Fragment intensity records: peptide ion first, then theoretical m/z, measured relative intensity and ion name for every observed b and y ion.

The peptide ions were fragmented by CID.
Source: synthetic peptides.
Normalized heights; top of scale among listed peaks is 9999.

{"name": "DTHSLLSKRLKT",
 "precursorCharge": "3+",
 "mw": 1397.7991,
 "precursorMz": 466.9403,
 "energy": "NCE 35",
 "ions": [[181.126,36,"y3++"],[217.082,987,"b2"],[221.090,61,"b4++"],[248.160,137,"y2"],[259.176,49,"y4++"],[277.632,27,"b5++"],[323.224,221,"y5++"],[334.174,56,"b6++"],[354.141,1022,"b3"],[361.245,457,"y3"],[366.740,904,"y6++"],[377.690,676,"b7++"],[441.738,295,"b8++"],[479.824,1366,"y8++"],[517.346,637,"y4"],[519.788,307,"b9++"],[523.340,9512,"y9++"],[554.257,673,"b5"],[576.330,715,"b10++"],[591.870,9999,"y10++"],[640.378,5018,"b11++"],[642.393,320,"y11++"],[645.441,442,"y5"],[667.341,479,"b6"],[732.473,1114,"y6"],[754.373,107,"b7"],[845.557,254,"y7"],[882.468,46,"b8"],[958.641,166,"y8"],[1038.569,28,"b9"],[1045.673,58,"y9"],[1151.653,11,"b10"]]}

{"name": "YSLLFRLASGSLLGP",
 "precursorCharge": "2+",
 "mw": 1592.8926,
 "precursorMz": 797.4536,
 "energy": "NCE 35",
 "ions": [[251.103,60,"b2"],[286.176,451,"y3"],[364.187,669,"b3"],[399.260,196,"y4"],[447.266,124,"b7++"],[477.271,796,"b4"],[486.292,390,"y5"],[526.300,121,"b9++"],[543.314,546,"y6"],[559.322,346,"y11++"],[598.327,473,"b11++"],[624.339,254,"b5"],[630.346,2413,"y7"],[654.869,2427,"b12++"],[672.406,324,"y13++"],[701.383,1246,"y8"],[711.411,8158,"b13++"],[739.922,9999,"b14++"],[780.440,3654,"b6"],[814.467,248,"y9"],[893.524,454,"b7"],[964.561,3752,"b8"],[970.568,539,"y10"],[1051.594,1551,"b9"],[1108.615,451,"b10"],[1117.636,368,"y11"],[1195.647,571,"b11"],[1230.720,306,"y12"],[1308.731,1599,"b12"],[1343.805,37,"y13"],[1421.815,1791,"b13"],[1478.837,938,"b14"]]}

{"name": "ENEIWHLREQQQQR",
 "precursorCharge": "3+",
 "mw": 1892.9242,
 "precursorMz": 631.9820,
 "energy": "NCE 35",
 "ions": [[216.122,157,"y3++"],[244.093,474,"b2"],[280.151,47,"y4++"],[303.178,123,"y2"],[344.180,261,"y5++"],[373.135,801,"b3"],[405.182,344,"b6++"],[408.702,207,"y6++"],[431.236,227,"y3"],[486.752,2270,"y7++"],[539.775,881,"b8++"],[543.294,3335,"y8++"],[559.295,1017,"y4"],[604.296,2115,"b9++"],[611.824,7260,"y9++"],[668.326,159,"b10++"],[672.299,511,"b5"],[687.353,402,"y5"],[704.863,9999,"y10++"],[732.355,723,"b11++"],[761.405,3891,"y11++"],[796.384,414,"b12++"],[809.358,629,"b6"],[816.396,814,"y6"],[825.927,2658,"y12++"],[860.414,620,"b13++"],[882.948,42,"y13++"],[922.442,873,"b7"],[972.497,173,"y7"],[1078.543,237,"b8"],[1085.581,27,"y8"],[1207.585,28,"b9"]]}

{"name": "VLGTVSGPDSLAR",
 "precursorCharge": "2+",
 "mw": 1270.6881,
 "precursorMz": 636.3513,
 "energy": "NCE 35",
 "ions": [[213.160,469,"b2"],[246.156,198,"y2"],[270.181,162,"b3"],[358.190,90,"y7++"],[359.240,121,"y3"],[371.229,719,"b4"],[401.706,45,"y8++"],[446.272,404,"y4"],[451.241,266,"y9++"],[470.297,1506,"b5"],[501.764,146,"y10++"],[530.275,1510,"y11++"],[557.329,590,"b6"],[561.299,80,"y5"],[586.817,661,"y12++"],[614.351,616,"b7"],[658.352,2203,"y6"],[711.404,25,"b8"],[715.373,4904,"y7"],[802.405,9999,"y8"],[826.430,206,"b9"],[901.474,2248,"y9"],[913.463,60,"b10"],[1002.521,357,"y10"],[1026.547,78,"b11"],[1059.543,2224,"y11"],[1097.584,84,"b12"],[1172.627,20,"y12"]]}